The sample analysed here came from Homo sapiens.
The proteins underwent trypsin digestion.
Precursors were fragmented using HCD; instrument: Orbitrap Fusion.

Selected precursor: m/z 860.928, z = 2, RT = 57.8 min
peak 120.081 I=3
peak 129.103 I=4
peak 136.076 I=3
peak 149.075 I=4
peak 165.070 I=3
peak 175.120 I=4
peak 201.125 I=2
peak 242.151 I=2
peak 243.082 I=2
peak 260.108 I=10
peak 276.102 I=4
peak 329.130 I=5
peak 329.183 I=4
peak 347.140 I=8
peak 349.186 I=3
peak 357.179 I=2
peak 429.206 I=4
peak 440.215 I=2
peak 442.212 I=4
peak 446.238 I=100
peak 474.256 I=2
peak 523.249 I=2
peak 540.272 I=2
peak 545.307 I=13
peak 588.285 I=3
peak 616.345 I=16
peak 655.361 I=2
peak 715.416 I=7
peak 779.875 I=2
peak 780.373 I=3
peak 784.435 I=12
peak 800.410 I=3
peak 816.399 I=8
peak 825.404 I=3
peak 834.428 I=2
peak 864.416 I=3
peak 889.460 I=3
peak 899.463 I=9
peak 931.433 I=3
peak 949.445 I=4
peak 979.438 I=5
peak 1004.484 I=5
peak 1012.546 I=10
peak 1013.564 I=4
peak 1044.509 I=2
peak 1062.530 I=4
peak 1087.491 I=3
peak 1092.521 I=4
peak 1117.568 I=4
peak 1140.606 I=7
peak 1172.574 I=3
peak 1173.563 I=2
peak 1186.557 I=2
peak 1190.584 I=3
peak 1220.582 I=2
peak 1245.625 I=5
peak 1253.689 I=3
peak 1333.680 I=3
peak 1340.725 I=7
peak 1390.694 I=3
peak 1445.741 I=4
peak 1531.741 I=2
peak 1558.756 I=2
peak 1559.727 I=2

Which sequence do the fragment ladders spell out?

Neutral mass 1719.841 Da (precursor m/z 860.928, 2+).

Starting from water plus a proton (19.018), the y series reads from the C-terminus:
y1 175.120: +156.102 = R
y3 349.186: +174.066 = a mass that would fit S + S
y4 446.238: +97.052 = P
y5 545.307: +99.069 = V
y6 616.345: +71.038 = A
y7 715.416: +99.071 = V
y? 889.460: +174.044 = a gap of unknown composition
y? 1004.484: +115.024 = D
y? 1117.568: +113.084 = L/I
y? 1245.625: +128.057 = Q
y? 1445.741: +200.116 = maybe L/I + S, or T + V; order not shown
Mass difference, last y ion to MH+: 275.11 = maybe F + Q, or M(+15.99) + Q; order not shown

Partial sequence: {275.11}{200.116}QLD{174.044}VAVP{174.066}R. Each L may be isoleucine.

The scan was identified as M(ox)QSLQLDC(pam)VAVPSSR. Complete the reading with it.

275.11 Da is M(ox)Q, whose residues add up to 275.094.
200.116 Da is SL, whose residues add up to 200.116.
174.044 Da is C(pam), whose residues add up to 174.046.
174.066 Da is SS, whose residues add up to 174.064.
Peptide mass: 1719.828 Da (calculated).

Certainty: probable, 90%
Peak labels: 175.120 y1; 201.125 internal-SL; 242.151 internal-LQ; 276.102 b2; 329.183 internal-QSL; 349.186 y3; 357.179 internal-QLD; 429.206 y4-NH3; 446.238 y4; 545.307 y5; 616.345 y6; 715.416 y7; 889.460 y8; 1004.484 y9; 1087.491 b9-H2O; 1117.568 y10; 1245.625 y11; 1340.725 y12-H2O; 1445.741 y13